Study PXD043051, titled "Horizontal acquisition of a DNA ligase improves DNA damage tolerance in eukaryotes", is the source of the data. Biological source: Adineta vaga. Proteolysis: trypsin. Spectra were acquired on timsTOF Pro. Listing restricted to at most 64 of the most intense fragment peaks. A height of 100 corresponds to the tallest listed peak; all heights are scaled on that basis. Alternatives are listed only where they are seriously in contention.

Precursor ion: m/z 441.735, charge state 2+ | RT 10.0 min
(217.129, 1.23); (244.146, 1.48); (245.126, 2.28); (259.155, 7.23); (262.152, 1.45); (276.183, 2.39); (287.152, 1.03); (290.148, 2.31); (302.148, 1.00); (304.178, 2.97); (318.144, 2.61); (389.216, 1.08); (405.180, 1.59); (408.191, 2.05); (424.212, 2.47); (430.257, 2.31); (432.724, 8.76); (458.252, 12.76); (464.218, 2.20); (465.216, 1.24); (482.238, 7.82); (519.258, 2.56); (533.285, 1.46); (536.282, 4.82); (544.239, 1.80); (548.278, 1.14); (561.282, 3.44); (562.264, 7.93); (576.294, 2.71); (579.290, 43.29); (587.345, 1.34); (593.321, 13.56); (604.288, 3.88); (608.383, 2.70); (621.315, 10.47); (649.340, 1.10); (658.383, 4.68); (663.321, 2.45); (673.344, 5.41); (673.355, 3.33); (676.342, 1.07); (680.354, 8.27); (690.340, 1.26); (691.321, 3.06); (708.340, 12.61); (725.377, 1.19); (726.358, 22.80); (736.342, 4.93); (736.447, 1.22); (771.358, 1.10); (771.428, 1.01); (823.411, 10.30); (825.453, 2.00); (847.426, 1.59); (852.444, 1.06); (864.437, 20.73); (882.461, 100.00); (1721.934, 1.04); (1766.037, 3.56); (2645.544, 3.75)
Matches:
#1 RFPGYSR | 99%
Mods: none
Molecular formula: C40H59N13O10
Theoretical neutral mass: 881.4508 Da
Intensity explained: 73%
Cleavages seen: 6 of 6
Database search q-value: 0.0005
Neutral mass: 881.455 Da
Residues the ladder does not order: none
Annotated peaks:
(217.129, 1.23) n/a; (244.146, 1.48) n/a; (245.126, 2.28) y2-NH3; (259.155, 7.23) n/a; (262.152, 1.45) y2; (276.183, 2.39) a2; (287.152, 1.03) b2-NH3; (290.148, 2.31) y5^2; (302.148, 1.00) int. FPG; (304.178, 2.97) b2; (318.144, 2.61) int. PGY; (389.216, 1.08) n/a; (405.180, 1.59) int. PGYS; (408.191, 2.05) y3-NH3; (424.212, 2.47) n/a; (430.257, 2.31) a4; (432.724, 8.76) precursor-H2O^2; (458.252, 12.76) b4; (464.218, 2.20) n/a; (465.216, 1.24) y4-NH3; (482.238, 7.82) y4; (519.258, 2.56) n/a; (533.285, 1.46) n/a; (536.282, 4.82) n/a; (544.239, 1.80) n/a; (548.278, 1.14) n/a; (561.282, 3.44) y5-H2O; (562.264, 7.93) y5-NH3; (576.294, 2.71) n/a; (579.290, 43.29) y5; (587.345, 1.34) n/a; (593.321, 13.56) a5; (604.288, 3.88) b5-NH3; (608.383, 2.70) n/a; (621.315, 10.47) b5; (649.340, 1.10) n/a; (658.383, 4.68) n/a; (663.321, 2.45) n/a; (673.344, 5.41) n/a; (673.355, 3.33) n/a; (676.342, 1.07) n/a; (680.354, 8.27) a6; (690.340, 1.26) b6-H2O; (691.321, 3.06) b6-NH3; (708.340, 12.61) b6; (725.377, 1.19) n/a; (726.358, 22.80) y6; (736.342, 4.93) n/a; (736.447, 1.22) n/a; (771.358, 1.10) n/a; (771.428, 1.01) n/a; (823.411, 10.30) n/a; (825.453, 2.00) n/a; (847.426, 1.59) n/a; (852.444, 1.06) n/a; (864.437, 20.73) n/a; (882.461, 100.00) precursor; (1721.934, 1.04) n/a; (1766.037, 3.56) n/a; (2645.544, 3.75) n/a